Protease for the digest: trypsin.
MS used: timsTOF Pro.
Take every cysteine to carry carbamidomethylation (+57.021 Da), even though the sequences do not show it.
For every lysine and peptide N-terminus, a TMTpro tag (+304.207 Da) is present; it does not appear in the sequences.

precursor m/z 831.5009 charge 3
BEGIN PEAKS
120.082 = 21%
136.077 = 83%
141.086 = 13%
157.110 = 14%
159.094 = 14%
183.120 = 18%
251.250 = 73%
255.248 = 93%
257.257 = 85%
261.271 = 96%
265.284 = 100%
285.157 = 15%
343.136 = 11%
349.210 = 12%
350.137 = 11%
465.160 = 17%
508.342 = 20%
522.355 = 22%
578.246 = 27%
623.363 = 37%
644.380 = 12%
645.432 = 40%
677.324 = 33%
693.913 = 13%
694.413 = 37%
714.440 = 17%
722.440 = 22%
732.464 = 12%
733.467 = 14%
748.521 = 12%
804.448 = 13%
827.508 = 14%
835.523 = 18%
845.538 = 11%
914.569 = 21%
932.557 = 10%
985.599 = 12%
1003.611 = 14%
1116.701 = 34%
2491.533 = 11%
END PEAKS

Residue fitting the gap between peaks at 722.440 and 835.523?
Subtraction gives 113.083, which matches the residue mass of leucine or isoleucine (L/I) (113.084).

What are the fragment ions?
ion	m/z
y2	508.342
y3	623.363
y4	722.440
y5	835.523
b3	645.432
b4	732.464
b5	845.538
b6	932.557
b7	1003.611
b8	1116.701
b4-18	714.440
b6-18	914.569
b7-18	985.599
int(LGN)	285.157

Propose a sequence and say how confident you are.
INLSLSALGNVISALVDGK
Chance of being right: 99%

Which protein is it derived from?
Kinesin-like protein (Kif3b, G3HE94), residues 268 to 286.